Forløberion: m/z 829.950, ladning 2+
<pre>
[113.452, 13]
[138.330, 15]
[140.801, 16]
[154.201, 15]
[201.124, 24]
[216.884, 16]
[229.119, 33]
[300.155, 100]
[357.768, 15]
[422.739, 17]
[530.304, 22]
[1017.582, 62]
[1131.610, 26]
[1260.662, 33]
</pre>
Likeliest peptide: DLAVENPVKYQGLGR
ID confidence: 0.90
Calculated monoisotopic mass: 1657.8788 Da
Explained intensity: 74%
Protein: Mitochondrial chaperone BCS1 (BCS1L, Q9Y276)
Location: 292-306
Organism: Homo sapiens
Fragment assignments:
201.12,a2
229.12,b2
300.16,b3
530.30,y5
1017.58,y9
1131.61,y10
1260.66,y11

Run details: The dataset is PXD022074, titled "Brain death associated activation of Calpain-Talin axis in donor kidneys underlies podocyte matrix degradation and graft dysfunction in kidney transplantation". This one is from Homo sapiens. Conditions of this sample: run type: fraction series; material: kidney cortex biopsy, pooled; fraction: gel slice 23. Proteins were subjected to digestion with trypsin. Acquisition was done on Q Exactive HF.